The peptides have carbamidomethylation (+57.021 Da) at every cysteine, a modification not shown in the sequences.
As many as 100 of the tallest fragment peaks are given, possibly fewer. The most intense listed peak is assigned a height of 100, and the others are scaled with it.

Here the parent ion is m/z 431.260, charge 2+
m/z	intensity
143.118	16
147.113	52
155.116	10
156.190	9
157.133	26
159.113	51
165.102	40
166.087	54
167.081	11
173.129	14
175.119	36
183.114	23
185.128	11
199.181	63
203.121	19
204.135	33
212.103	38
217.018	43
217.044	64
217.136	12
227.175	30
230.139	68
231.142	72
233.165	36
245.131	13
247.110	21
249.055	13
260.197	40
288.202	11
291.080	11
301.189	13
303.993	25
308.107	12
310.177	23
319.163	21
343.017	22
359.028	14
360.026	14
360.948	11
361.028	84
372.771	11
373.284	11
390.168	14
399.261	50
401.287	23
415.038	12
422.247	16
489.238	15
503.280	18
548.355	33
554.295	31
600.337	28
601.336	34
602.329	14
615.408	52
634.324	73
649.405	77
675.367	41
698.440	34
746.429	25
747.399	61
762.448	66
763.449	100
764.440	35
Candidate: VM[Oxidation]ELLLK, probability 90%
Modifications: oxidation on M2; Elemental formula: C39H72N8O11S; Monoisotopic mass: 860.5041 Da; Matched intensity: 17%; Backbone bonds with an ion: 5 of 6; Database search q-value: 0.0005; Order taken from the database: E3-L4
Fragment matches:
147.11  y1
183.11  b2-CH4SO
247.11  b2
260.20  y2
373.28  y3
399.26  p-CH4SO(2+)
489.24  b4
602.33  b5
615.41  y5
762.45  y6

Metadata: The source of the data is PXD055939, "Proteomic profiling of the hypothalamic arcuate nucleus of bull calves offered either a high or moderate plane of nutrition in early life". Material from Bos taurus was analysed. Recorded for this sample: material: hypothalamic arcuate nucleus. Protein digestion was performed with trypsin. MS2 spectra: HCD, acquired on Q Exactive HF.